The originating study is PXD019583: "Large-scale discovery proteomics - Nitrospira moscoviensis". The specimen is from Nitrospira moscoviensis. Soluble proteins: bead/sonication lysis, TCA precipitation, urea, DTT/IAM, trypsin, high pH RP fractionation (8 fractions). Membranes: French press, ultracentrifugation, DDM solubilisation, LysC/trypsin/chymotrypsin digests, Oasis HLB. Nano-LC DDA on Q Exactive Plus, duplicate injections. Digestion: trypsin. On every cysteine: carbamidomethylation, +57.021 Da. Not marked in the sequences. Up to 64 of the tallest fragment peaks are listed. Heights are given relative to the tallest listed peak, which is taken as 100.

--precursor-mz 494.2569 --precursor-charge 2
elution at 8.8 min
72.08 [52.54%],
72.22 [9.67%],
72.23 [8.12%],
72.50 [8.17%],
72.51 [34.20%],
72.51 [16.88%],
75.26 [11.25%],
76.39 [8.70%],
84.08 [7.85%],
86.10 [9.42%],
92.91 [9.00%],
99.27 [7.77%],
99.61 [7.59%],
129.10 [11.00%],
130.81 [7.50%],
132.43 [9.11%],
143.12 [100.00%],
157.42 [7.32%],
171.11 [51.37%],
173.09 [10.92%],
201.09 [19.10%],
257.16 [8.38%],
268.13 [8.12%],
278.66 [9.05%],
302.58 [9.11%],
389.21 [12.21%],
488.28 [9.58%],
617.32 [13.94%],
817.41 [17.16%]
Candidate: AVAEEVNQK, very strong, 99%
Chemical formula: C41H70N12O16; Calculated monoisotopic mass: 986.5033 Da; Precursor error: -4.1 ppm; Intensity explained: 63%; Species: Nitrospira moscoviensis; Precursor neutral mass: 986.499 Da; Residues whose order the peaks leave open: A1-V2, A3-E4, N7-K9
Assignments:
* 72.08 = imm. V
* 84.08 = imm. K-NH3
* 129.10 = y(1)-H2O+
* 143.12 = a(2)+
* 171.11 = b(2)+
* 173.09 = int AE-CO
* 201.09 = int AE
* 257.16 = y(2)-H2O+
* 389.21 = y(3)+
* 488.28 = y(4)+
* 617.32 = y(5)+
* 817.41 = y(7)+